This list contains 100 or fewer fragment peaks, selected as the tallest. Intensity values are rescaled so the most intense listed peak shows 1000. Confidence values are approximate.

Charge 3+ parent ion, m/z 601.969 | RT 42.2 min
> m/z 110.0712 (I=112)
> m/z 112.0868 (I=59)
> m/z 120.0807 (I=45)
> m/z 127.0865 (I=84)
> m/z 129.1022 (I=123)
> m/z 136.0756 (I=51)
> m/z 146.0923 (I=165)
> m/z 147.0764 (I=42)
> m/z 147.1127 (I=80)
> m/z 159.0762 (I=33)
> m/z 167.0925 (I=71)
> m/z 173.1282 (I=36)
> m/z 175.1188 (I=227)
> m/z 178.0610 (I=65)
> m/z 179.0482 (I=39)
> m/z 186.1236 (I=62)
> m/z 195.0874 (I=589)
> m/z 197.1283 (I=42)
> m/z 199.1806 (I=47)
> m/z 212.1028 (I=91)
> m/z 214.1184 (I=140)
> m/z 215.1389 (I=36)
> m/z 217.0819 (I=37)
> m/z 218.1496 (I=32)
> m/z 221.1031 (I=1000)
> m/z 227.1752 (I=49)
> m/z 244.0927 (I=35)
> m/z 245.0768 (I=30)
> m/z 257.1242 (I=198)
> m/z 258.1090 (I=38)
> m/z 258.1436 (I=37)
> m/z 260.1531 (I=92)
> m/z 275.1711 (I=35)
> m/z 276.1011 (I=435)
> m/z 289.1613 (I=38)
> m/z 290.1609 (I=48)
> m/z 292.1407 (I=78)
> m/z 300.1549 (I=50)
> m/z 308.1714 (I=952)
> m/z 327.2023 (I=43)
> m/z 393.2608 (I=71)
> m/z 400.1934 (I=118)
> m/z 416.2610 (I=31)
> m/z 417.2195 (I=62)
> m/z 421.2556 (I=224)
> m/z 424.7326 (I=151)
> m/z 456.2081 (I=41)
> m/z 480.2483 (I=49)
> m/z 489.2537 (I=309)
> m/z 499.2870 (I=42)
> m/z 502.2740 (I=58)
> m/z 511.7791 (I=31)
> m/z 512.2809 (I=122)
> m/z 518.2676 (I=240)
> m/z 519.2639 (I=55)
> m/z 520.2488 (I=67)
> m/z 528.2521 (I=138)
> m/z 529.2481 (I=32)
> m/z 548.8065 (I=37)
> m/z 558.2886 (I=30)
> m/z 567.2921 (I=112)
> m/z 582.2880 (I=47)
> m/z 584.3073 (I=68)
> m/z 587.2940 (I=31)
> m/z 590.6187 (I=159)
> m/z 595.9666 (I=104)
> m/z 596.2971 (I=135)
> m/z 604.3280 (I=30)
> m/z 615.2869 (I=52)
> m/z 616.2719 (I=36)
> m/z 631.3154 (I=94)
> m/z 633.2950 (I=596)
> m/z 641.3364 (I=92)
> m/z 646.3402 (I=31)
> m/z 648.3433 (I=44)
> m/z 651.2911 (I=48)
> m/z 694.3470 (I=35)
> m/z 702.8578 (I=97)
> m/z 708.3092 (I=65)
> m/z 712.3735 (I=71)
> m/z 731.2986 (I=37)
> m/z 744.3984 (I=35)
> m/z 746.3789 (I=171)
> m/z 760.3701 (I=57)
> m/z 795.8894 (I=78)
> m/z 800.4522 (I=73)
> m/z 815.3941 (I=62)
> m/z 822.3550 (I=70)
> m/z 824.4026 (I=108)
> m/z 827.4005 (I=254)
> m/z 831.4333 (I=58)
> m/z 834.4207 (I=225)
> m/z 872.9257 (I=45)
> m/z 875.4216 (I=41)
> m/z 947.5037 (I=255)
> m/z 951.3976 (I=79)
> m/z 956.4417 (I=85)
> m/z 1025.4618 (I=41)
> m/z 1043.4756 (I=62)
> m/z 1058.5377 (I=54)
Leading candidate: [+57.0215]-RADQLADESLESTRR
Estimated probability: 60%
Next best: n/a
Observed mass: 1802.885 Da
Assignments: imm R-NH3 at 112.0868; y(1) at 175.1188; y(4)++ at 260.1531; internal LAD at 300.1549; b(3) at 400.1934; y(7)++ at 424.7326; y(8)-H2O++ at 480.2483; y(8)++ at 489.2537; y(4)-NH3 at 502.2740; b(4) at 528.2521; y(10)++ at 582.2880; prec-H2O+++ at 595.9666; prec-NH3+++ at 596.2971; y(5)-NH3 at 631.3154; b(5) at 641.3364; y(5) at 648.3433; y(12)-NH3++ at 694.3470; y(12)++ at 702.8578; b(6) at 712.3735; y(6)-NH3 at 744.3984; y(13)++ at 760.3701; y(14)++ at 795.8894; b(14)++ at 815.3941; b(7) at 827.4005; y(7)-NH3 at 831.4333; b(8) at 956.4417; b(9)-H2O at 1025.4618; b(9) at 1043.4756

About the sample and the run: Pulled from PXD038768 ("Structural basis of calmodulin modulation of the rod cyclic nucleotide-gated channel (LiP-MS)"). Derived from Bos taurus. Rod outer segments in LiP buffer, calmodulin titration, 5 min proteinase K or water, boiled, deoxycholate, TCEP/iodoacetamide, trypsin/Lys-C, C18 cleanup; Easy-nLC 1200 C18 120 min gradient, Orbitrap Exploris 480, 41-window DIA; pooled DDA for library. The sample: material: rod outer segment membranes. The digesting enzyme was trypsin. Fragmentation was carried out by HCD, with Orbitrap Exploris 480 as the instrument.